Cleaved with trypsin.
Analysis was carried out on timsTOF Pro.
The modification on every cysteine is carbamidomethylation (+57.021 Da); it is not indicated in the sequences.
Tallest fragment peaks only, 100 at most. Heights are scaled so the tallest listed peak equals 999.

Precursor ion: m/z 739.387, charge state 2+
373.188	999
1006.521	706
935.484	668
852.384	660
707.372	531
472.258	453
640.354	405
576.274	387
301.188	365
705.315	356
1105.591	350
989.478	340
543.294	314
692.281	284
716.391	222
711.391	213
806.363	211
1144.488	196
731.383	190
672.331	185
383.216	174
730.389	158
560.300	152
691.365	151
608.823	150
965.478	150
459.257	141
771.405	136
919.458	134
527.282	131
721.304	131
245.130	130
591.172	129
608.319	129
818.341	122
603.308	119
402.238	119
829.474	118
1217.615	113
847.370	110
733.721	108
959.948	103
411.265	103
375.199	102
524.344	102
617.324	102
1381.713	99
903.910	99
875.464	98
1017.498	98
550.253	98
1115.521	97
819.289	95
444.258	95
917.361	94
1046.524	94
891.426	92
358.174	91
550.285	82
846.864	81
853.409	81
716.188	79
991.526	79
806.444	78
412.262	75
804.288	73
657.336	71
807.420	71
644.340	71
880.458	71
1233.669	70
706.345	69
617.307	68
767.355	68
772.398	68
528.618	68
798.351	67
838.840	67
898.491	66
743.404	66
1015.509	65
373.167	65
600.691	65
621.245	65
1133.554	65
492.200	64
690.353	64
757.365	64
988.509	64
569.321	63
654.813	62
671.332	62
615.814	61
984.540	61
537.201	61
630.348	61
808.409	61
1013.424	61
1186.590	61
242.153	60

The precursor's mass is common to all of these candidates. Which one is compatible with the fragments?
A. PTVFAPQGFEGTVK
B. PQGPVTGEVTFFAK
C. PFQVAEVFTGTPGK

Option C, PFQVAEVFTGTPGK. Matched b and y ions by option: 0 for A, 0 for B and 16 for C.

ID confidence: 99%
Peak identities: y3 at 301.188, y4 at 402.238, y5 at 459.257, y6 at 560.300, y7 at 707.372, y8 at 806.444, y9 at 935.484, y10 at 1006.521, y11 at 1105.591, y12^2 at 617.324, b2 at 245.130, b3 at 373.188, b4 at 472.258, b5 at 543.294, b6 at 672.331, b7 at 771.405, y7-17 at 690.353, y10-18 at 988.509, y12-18^2 at 608.319, y12-17^2 at 608.823, a6 at 644.340, prec-18^2 at 730.389